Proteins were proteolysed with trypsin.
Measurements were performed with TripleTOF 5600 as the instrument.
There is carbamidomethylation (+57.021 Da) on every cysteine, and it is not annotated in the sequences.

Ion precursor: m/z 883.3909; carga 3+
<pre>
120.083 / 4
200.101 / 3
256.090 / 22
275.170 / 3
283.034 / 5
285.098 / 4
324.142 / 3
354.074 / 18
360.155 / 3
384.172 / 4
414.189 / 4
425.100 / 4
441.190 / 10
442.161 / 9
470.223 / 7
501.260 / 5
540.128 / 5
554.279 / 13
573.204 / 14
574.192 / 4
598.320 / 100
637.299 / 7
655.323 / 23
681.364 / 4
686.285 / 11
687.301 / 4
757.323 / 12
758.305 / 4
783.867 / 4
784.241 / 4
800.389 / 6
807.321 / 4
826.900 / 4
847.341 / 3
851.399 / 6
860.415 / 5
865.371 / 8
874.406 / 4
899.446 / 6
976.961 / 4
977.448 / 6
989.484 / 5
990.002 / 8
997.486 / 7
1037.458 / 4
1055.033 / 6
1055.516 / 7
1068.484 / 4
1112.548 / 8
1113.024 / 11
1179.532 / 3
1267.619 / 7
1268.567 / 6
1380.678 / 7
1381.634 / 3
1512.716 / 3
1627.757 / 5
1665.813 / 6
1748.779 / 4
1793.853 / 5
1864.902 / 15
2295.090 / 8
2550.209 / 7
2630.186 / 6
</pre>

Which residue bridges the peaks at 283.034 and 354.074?
The peaks are 71.040 apart, matching alanine (A) with residue mass 71.037.

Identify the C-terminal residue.
K, lysine.

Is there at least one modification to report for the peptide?
Yes, it carries phosphorylation on S1.

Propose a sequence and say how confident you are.
S[+79.9663]DAADMLAQVESNHTVVSDPPEQK
Probability: 0.99

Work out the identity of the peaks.
200.101 is internal-AQ | 256.090 is b3-H3PO4 | 275.170 is y2 | 283.034 is b2 | 354.074 is b3 | 425.100 is b4 | 442.161 is b5-H3PO4 | 501.260 is y4 | 540.128 is b5 | 573.204 is b6-H3PO4 | 598.320 is y5 | 686.285 is b7-H3PO4 | 757.323 is b8-H3PO4 | 783.867 is y14++ | 800.389 is y7 | 899.446 is y8 | 989.484 is y18++ | 1055.033 is y19++ | 1112.548 is y20++ | 1665.813 is y15 | 1793.853 is y16 | 1864.902 is y17 | 2295.090 is y21

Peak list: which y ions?
y2, y4, y5, y7, y8, y14, y15, y16, y17, y18, y19, y20 and y21.

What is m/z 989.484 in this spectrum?
m/z 989.484 corresponds to y18++, i.e. the last 18 residues (LAQVESNHTVVSDPPEQK), charge 2+.

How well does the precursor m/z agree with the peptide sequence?
Taking 883.3897 as the calculated m/z, the error equals +1.4 ppm.